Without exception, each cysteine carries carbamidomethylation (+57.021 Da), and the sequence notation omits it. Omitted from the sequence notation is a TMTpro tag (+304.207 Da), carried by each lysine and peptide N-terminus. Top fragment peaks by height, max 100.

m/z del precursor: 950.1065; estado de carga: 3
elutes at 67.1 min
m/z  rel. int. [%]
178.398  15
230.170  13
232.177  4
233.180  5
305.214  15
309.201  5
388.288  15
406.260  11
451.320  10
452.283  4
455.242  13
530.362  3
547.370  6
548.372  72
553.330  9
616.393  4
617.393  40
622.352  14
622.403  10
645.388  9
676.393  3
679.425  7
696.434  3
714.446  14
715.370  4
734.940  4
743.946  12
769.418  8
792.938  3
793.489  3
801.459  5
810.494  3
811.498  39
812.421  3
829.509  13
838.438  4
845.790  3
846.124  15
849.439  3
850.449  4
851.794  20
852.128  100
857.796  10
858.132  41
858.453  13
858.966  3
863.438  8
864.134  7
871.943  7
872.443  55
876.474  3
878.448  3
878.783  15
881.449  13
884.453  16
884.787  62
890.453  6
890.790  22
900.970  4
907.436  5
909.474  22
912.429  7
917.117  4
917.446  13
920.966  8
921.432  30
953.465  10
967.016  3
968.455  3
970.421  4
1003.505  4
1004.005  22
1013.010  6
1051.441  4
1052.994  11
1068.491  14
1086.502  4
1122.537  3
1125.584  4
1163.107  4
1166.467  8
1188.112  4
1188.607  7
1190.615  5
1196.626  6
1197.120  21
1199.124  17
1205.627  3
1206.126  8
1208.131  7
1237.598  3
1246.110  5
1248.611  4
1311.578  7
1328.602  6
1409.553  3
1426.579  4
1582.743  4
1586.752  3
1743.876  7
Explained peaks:
  305.214 intact tag
  309.201 y3-H3PO4²⁺
  406.260 b1
  451.320 y1
  455.242 y5²⁺
  530.362 y2-H2O
  548.372 y2
  553.330 b2
  617.393 y3-H3PO4
  622.352 b3-H3PO4
  622.403 y6-H3PO4²⁺
  676.393 internal-ENK
  679.425 y7-H3PO4²⁺
  714.446 y4-H3PO4
  715.370 y3
  743.946 y8-H3PO4²⁺
  769.418 b4-H3PO4
  792.938 y8²⁺
  801.459 y9-H3PO4²⁺
  811.498 y5-H3PO4
  812.421 y4
  850.449 y9²⁺
  858.966 y10-H3PO4²⁺
  909.474 y5
  917.446 precursor-H3PO4³⁺
  921.432 b10-H3PO4²⁺
  970.421 b10²⁺
  1051.441 b6-H3PO4
  1166.467 b7-H3PO4
  1409.553 b9-H3PO4
Rank 1: TFS[Phospho]FS[Phospho]DDENKPPS[Phospho]PK
Estimated probability: 98%
Formula: C99[13C]21H188N21[15N]6O45P3; Theoretical neutral mass: 2847.2992 Da; Precursor error: -0.5 ppm; Protein match: Scm-like with four MBT domains protein 1 (SFMBT1, Q9UHJ3); Protein's organism: Homo sapiens; Observed mass: 2847.298 Da

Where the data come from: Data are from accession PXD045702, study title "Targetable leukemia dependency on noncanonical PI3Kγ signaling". Sample organism: Homo sapiens. enzyme=trypsin. Run on Orbitrap Fusion Lumos, fragmented with HCD.